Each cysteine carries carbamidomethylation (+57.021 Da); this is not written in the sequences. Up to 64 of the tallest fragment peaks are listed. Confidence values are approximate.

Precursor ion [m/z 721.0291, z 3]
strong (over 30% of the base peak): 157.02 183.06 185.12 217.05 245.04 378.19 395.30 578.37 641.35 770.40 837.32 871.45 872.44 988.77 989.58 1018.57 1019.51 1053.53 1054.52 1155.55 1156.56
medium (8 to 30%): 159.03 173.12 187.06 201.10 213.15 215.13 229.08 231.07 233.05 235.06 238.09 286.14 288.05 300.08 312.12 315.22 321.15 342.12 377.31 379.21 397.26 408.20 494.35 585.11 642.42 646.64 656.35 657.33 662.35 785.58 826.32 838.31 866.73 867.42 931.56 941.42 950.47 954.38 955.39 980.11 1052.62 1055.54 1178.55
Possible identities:
* ALDEYYDK(+8)HFTEFVPLR(+10) 99%
Modifications: a heavy SILAC label on K8 and a heavy SILAC label on R17
Molecular formula: C89[13C]12H143N17[15N]6O29
Share of listed intensity explained: 48%
Cleavages seen: 11 of 16
Protein match: V-type proton ATPase catalytic subunit A (ATP6V1A, P38606)
Organism: Homo sapiens
Precursor neutral mass: 2160.065 Da
Peaks accounted for: 157.02 -> a2 | 185.12 -> y1 or b2 | 1018.57 -> y8 | 1155.55 -> y9 | 871.45 -> y7 | 1019.51 -> y8 isotope | 395.30 -> y3 | 1156.56 -> y9 isotope | 578.37 -> y9 2+ | 988.77 -> y15 2+ or b16 2+ | 378.19 -> y3-NH3 or b6 2+ | 641.35 -> y5 | 770.40 -> y6 | 872.44 -> y7 isotope | 300.08 -> b3 | 785.58 -> y12 2+ | 931.56 -> y14 2+ | 321.15 -> y5 2+ | 494.35 -> y4 | 980.11 -> b16-H2O 2+ or y15-H2O 2+ | 867.42 -> y13 2+ | 646.64 -> y10 2+ | 642.42 -> y5 isotope

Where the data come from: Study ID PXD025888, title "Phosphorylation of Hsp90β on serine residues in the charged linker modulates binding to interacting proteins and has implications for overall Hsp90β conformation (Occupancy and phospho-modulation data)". The sample originates from Homo sapiens. Note that the instrument was Orbitrap Fusion. The fragment scans are low resolution (about ±0.5 m/z).